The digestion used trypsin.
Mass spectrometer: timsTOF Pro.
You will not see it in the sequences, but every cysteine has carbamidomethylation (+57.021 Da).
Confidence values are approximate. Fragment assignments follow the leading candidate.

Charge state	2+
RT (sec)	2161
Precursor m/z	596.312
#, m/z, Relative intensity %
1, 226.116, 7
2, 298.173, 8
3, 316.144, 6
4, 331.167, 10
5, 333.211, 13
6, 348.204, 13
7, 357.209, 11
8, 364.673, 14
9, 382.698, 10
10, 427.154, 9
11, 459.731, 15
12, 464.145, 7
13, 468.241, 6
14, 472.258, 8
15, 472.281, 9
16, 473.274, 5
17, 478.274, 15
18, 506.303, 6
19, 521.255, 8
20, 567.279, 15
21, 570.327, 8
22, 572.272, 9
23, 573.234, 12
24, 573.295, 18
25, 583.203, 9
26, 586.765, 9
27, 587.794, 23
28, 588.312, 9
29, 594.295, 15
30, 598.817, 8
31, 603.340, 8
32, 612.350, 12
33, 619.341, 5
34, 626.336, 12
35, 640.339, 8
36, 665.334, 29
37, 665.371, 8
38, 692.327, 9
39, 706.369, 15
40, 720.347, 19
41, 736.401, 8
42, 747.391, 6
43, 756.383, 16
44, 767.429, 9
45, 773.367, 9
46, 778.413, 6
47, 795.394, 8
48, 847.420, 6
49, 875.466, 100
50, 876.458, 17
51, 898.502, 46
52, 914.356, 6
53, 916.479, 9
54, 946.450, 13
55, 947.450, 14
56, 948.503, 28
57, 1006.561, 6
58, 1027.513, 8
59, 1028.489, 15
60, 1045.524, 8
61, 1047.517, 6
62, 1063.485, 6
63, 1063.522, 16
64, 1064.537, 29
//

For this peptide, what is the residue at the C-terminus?
Lysine (K).

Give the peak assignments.
472.281 (y4); 619.341 (y5); 706.369 (y6); 948.503 (y8); 1063.522 (y9); 357.209 (b3); 573.295 (b5); 720.347 (b6); 946.450 (b8); 1045.524 (b9); 226.116 (b2-H2O); 468.241 (b4-H2O); 1027.513 (b9-H2O); 1028.489 (b9-NH3); 587.794 (parent-NH3^2); 947.450 (b8 13C)

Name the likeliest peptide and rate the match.
KDLESFPEVK (90%)

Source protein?
Cobalt-zinc-cadmium resistance protein CzcA (SAMN05444388_1218, A0A1M5VXK3), residues 590 to 599.

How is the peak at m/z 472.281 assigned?
The ion y4 gives the peak at m/z 472.281; it corresponds to the last 4 residues (PEVK), charge 1+.